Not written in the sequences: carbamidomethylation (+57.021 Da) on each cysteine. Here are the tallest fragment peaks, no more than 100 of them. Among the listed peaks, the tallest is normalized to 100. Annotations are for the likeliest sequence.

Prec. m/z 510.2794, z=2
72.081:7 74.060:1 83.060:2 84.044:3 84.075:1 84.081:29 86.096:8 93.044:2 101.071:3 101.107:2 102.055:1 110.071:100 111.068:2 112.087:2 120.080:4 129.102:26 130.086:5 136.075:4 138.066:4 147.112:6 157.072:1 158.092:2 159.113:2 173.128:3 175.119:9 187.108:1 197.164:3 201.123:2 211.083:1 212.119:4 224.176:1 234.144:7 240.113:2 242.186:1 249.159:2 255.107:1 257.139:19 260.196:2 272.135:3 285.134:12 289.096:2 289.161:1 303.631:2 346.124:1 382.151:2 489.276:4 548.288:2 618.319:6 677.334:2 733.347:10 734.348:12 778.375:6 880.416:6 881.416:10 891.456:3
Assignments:
147.112,y1
260.196,y2
548.288,y4
677.334,y5
778.375,y6
891.456,y7
242.186,b2
129.102,y1-H2O
130.086,y1-NH3
224.176,b2-H2O
101.107,a1
74.060,T immonium
84.044,E-H2O immonium
84.081,K-NH3 immonium
86.096,L/I immonium
101.071,Q immonium
102.055,E immonium
Leading candidate: KLTECQLK
Confidence: high, 90%
Monoisotopic mass: 1018.5481 Da; Backbone bonds with an ion: 6 of 7; Taxon: Homo sapiens; Observed mass: 1018.544 Da; Order taken from the database: C5-Q6
Probable second peptide in the scan: HFDETVNR, 2+, precursor 509.24. Ions: y1 175.119, b2 285.134, y2 289.161, y4 489.276, y5 618.319, y6 733.347, y7 880.416

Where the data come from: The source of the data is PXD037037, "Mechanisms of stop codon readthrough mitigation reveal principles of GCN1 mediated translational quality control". Organisms in this study: Caenorhabditis elegans and Homo sapiens. Protease: trypsin. The instrument was Q Exactive HF, and the fragmentation method was HCD.